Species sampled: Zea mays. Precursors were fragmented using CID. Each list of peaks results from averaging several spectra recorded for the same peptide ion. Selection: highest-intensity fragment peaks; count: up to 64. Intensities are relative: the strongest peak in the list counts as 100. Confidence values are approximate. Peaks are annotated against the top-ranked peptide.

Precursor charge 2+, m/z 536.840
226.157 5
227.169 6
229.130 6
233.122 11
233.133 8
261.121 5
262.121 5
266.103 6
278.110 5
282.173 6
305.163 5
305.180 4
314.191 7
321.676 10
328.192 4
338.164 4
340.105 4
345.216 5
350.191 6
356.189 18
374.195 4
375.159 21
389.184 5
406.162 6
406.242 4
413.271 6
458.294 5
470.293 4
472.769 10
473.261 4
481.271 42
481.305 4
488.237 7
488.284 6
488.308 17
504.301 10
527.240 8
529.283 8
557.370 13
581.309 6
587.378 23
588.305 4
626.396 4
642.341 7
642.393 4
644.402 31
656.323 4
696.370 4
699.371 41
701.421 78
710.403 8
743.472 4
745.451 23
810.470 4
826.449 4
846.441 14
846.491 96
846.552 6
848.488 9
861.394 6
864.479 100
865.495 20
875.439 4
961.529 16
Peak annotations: 345.216 [y3 +IGR]; 458.294 [y4 +L]; 557.370 [y5 +V]; 644.402 [y6 +S]; 745.451 [y7 +T]; 846.491 [y8 +T]; 227.169 [b2 +LL]; 328.192 [y3-NH3]; 626.396 [y6-H2O]; 314.191 [y6-NH3++]; 413.271 [internal SVLI]
Best match: LLTTSVLIGR
P(correct): 99%
Modifications: none; Elemental formula: C48H89N13O14; Monoisotopic mass: 1071.6652 Da; Backbone bonds with an ion: 6 of 9; Order not shown by the fragments: I8-R10